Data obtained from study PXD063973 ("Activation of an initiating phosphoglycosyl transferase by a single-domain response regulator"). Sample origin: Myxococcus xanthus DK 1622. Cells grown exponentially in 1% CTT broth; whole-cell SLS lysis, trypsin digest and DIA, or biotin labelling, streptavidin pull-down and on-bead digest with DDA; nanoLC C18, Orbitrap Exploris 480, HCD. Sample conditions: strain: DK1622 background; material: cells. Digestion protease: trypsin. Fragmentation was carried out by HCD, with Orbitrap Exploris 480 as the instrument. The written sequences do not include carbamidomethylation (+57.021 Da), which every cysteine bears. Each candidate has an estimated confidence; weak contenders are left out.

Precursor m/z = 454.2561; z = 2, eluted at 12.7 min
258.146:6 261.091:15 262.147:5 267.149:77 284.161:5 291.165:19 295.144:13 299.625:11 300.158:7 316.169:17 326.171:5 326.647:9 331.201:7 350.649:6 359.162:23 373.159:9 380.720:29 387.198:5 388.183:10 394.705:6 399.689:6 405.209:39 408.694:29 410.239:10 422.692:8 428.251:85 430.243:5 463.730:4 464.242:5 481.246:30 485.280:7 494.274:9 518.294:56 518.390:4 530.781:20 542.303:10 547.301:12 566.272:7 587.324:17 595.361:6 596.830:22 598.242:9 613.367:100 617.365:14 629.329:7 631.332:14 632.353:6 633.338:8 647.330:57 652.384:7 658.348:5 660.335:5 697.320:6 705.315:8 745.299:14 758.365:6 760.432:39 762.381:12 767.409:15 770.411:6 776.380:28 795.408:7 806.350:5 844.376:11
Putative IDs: {"FFGKPPSK": 0.95}
Modifications: none; Monoisotopic mass: 906.4963 Da; Error: +1.4 ppm; Intensity explained: 35%; Bond coverage: 4 of 7; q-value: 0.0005; From protein: DnaK family protein (MXAN_3778, Q1D5W3); Residues: 527-534; Species: Myxococcus xanthus; Precursor neutral mass: 906.498 Da; Stretches of unproven order: G3-K4, P6-K8
Marked peaks:
258.146 6 ?
261.091 15 ?
262.147 5 ?
267.149 77 a2
284.161 5 ?
291.165 19 ?
295.144 13 b2
299.625 11 ?
300.158 7 ?
316.169 17 ?
326.171 5 ?
326.647 9 ?
331.201 7 y3
350.649 6 ?
359.162 23 ?
373.159 9 ?
380.720 29 y7++
387.198 5 ?
388.183 10 ?
394.705 6 ?
399.689 6 ?
405.209 39 ?
408.694 29 ?
410.239 10 y4-H2O
422.692 8 ?
428.251 85 y4
430.243 5 int. FGKP
463.730 4 ?
464.242 5 ?
481.246 30 ?
485.280 7 ?
494.274 9 ?
518.294 56 ?
518.390 4 ?
530.781 20 ?
542.303 10 ?
547.301 12 ?
566.272 7 ?
587.324 17 ?
595.361 6 y6-H2O
596.830 22 ?
598.242 9 ?
613.367 100 y6
617.365 14 ?
629.329 7 ?
631.332 14 ?
632.353 6 ?
633.338 8 ?
647.330 57 ?
652.384 7 ?
658.348 5 ?
660.335 5 ?
697.320 6 ?
705.315 8 ?
745.299 14 ?
758.365 6 ?
760.432 39 y7
762.381 12 ?
767.409 15 ?
770.411 6 ?
776.380 28 ?
795.408 7 ?
806.350 5 ?
844.376 11 ?
Probable co-eluting peptide: GKHCDFVINSGK, 3+, precursor 454.56. Ions: y3 291.17, y4 405.21, y5 518.29, b5 598.24, y6 617.37, b7 844.38